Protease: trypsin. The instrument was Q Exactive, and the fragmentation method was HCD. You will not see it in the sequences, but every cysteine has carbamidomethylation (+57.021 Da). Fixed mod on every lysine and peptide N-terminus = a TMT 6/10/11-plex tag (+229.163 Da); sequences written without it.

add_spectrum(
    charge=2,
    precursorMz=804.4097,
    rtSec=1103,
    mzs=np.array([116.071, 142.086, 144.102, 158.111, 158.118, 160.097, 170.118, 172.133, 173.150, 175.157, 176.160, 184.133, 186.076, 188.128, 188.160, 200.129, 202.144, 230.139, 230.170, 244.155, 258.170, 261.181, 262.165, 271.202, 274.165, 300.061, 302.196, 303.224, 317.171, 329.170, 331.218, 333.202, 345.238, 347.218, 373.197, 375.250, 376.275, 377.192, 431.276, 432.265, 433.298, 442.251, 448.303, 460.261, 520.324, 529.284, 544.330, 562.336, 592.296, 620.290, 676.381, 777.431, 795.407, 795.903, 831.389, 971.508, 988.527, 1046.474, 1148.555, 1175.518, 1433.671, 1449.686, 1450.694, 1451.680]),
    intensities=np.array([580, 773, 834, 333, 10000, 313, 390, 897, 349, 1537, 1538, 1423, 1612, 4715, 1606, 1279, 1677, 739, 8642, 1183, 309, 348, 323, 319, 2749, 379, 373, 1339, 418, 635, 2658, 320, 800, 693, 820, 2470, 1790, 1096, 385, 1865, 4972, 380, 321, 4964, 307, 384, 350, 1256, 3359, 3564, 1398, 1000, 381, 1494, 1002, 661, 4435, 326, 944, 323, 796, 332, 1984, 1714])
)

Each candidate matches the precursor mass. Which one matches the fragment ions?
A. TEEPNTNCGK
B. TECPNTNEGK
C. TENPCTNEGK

The answer is B. The number of matched b and y ions is 6 for A, 13 for B and 11 for C.

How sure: secure
Fragment ions: 376.275 = y1 | 433.298 = y2 | 562.336 = y3 | 676.381 = y4 | 777.431 = y5 | 988.527 = y7 | 1148.555 = y8 | 331.218 = b1 | 460.261 = b2 | 620.290 = b3 | 831.389 = b5 | 1046.474 = b7 | 1175.518 = b8 | 544.330 = y3-H2O | 971.508 = y7-NH3 | 442.251 = b2-H2O | 303.224 = a1 | 432.265 = a2 | 592.296 = a3 | 795.407 = parent-H2O++ | 795.903 = parent-NH3++ | 230.170 = whole tag